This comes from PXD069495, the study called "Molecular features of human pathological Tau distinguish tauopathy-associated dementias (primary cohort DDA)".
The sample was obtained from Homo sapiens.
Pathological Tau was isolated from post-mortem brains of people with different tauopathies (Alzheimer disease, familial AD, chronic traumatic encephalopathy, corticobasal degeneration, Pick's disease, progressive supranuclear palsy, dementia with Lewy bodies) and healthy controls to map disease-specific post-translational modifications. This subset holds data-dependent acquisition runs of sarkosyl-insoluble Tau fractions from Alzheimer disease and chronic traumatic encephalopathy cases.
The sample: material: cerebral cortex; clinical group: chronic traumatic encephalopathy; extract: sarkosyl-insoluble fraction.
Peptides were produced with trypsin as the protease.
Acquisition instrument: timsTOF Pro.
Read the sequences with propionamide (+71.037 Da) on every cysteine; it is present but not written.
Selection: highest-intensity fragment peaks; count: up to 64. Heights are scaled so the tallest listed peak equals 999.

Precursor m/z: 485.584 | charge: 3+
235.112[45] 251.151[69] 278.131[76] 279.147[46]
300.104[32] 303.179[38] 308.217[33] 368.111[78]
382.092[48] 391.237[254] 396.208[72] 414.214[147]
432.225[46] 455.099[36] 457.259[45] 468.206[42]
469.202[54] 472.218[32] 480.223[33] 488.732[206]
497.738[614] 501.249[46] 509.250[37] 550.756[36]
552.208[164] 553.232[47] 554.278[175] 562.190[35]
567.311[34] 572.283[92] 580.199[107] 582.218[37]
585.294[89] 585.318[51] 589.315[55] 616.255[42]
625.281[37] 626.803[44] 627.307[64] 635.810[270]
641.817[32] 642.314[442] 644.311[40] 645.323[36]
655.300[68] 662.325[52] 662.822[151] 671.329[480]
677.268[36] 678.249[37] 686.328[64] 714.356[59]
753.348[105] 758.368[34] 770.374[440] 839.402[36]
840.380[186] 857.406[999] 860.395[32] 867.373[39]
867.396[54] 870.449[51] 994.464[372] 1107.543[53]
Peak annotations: 585.294: y4+, 642.314: y5+, 770.374: y6+, 857.406: y7+, 994.464: y8+, 497.738: y8++, 1107.543: y9+, 554.278: y9++, 635.810: y10++, 671.329: y11++, 870.449: b8+, 572.283: b10++, 469.202: y3-NH3+, 753.348: y6-NH3+, 839.402: y7-H2O+, 840.380: y7-NH3+, 488.732: y8-H2O++, 626.803: y10-H2O++, 662.325: y11-H2O++, 662.822: y11-NH3++, 251.151: internal-IH, 414.214: internal-YIH, 468.206: internal-GVCH, 501.249: internal-YIHS, 627.307: y10-H2O++ M+1
Sequence: LAYIHSQGVCHR
Estimated confidence: 0.99
Close rivals: none found
Mods: only the fixed ones | Calculated mass: 1453.7249 Da | Explained intensity: 71% | Bonds covered: 9 of 11 | Protein's organism: Homo sapiens | Stretches of unproven order: V9-C10, H11-R12